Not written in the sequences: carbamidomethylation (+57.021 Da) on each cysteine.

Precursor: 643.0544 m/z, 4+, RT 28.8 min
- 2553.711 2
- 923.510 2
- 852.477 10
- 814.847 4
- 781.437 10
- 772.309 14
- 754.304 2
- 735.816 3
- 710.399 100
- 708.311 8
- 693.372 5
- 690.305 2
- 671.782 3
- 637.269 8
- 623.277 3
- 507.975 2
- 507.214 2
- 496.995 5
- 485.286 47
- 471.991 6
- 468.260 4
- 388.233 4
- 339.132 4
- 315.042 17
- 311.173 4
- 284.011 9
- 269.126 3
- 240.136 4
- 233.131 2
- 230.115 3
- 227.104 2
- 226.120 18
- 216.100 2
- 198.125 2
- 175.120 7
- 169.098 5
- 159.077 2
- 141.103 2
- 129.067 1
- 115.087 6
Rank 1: EDRM(ox)SHPSGPYSQASAAAPQPAAAR
Confidence: good
Calculated monoisotopic mass: 2568.1775 Da | Share of listed intensity explained: 81% | Protein match: Rabphilin-3A (RPH3A, Q9Y2J0) | Precursor neutral mass: 2568.188 Da
Peak labels: 141.103 int(AP-CO), 159.077 int(AS), 169.098 int(AP), 175.120 y1, 198.125 int(PQ-CO), 216.100 int(SQ), 226.120 int(PQ), 230.115 int(ASA), 240.136 int(AAP), 311.173 int(AAAP), 388.233 y4, 468.260 y5-NH3, 485.286 y5, 507.214 b9 2+, 637.269 b11 2+, 671.782 b12-H2O 2+, 693.372 y7-NH3, 708.311 b6-CH4SO, 710.399 y7, 735.816 b13-H2O 2+, 754.304 b6-H2O, 772.309 b6, 781.437 y8, 814.847 b15-H2O 2+, 852.477 y9, 923.510 y10

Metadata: Taxonomy: Homo sapiens. Cleaved with trypsin. Fragment ions were generated by HCD.